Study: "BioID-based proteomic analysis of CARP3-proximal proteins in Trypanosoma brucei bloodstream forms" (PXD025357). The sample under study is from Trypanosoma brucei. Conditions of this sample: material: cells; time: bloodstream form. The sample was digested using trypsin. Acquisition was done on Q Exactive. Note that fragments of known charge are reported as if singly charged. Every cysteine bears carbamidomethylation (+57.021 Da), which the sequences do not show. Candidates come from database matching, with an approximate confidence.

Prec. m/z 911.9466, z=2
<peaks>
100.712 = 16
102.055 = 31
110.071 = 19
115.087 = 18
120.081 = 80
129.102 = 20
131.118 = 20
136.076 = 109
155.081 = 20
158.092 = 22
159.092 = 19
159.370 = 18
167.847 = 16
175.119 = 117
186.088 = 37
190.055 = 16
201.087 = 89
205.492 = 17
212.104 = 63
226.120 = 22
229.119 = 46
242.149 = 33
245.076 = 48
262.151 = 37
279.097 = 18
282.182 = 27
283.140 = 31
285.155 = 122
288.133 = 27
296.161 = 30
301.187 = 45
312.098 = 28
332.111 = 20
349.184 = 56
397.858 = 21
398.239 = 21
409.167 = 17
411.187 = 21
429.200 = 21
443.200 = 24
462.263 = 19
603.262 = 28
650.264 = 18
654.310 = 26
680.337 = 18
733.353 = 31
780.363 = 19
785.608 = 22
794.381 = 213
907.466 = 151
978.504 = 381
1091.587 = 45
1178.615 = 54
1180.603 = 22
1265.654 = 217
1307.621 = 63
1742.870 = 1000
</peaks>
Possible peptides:
1. EALDESSLAINSMLSSR	99%
Theoretical neutral mass: 1821.8778 Da
Mass error: +0.4 ppm
Backbone bonds with an ion: 13 of 16
From protein: Dynein heavy chain, putative (Tb03.27F10.490, Q57WX6)
Location: 1472-1488
Protein's organism: Trypanosoma brucei
Peak identities:
<peaks>
100.712 = 16 <?>
102.055 = 31 <a1>
110.071 = 19 <?>
115.087 = 18 <?>
120.081 = 80 <?>
129.102 = 20 <?>
131.118 = 20 <?>
136.076 = 109 <?>
155.081 = 20 <?>
158.092 = 22 <y1-NH3>
159.092 = 19 <?>
159.370 = 18 <?>
167.847 = 16 <?>
175.119 = 117 <y1>
186.088 = 37 <?>
190.055 = 16 <?>
201.087 = 89 <b2>
205.492 = 17 <?>
212.104 = 63 <?>
226.120 = 22 <?>
229.119 = 46 <internal LD>
242.149 = 33 <?>
245.076 = 48 <internal DE>
262.151 = 37 <y2>
279.097 = 18 <?>
282.182 = 27 <?>
283.140 = 31 <?>
285.155 = 122 <?>
288.133 = 27 <?>
296.161 = 30 <b3-H2O>
301.187 = 45 <?>
312.098 = 28 <?>
332.111 = 20 <internal DES>
349.184 = 56 <y3>
397.858 = 21 <?>
398.239 = 21 <?>
409.167 = 17 <?>
411.187 = 21 <b4-H2O>
429.200 = 21 <b4>
443.200 = 24 <?>
462.263 = 19 <y4>
603.262 = 28 <?>
650.264 = 18 <?>
654.310 = 26 <?>
680.337 = 18 <y6>
733.353 = 31 <?>
780.363 = 19 <?>
785.608 = 22 <?>
794.381 = 213 <y7>
907.466 = 151 <y8>
978.504 = 381 <y9>
1091.587 = 45 <y10>
1178.615 = 54 <y11>
1180.603 = 22 <?>
1265.654 = 217 <y12>
1307.621 = 63 <?>
1742.870 = 1000 <?>
</peaks>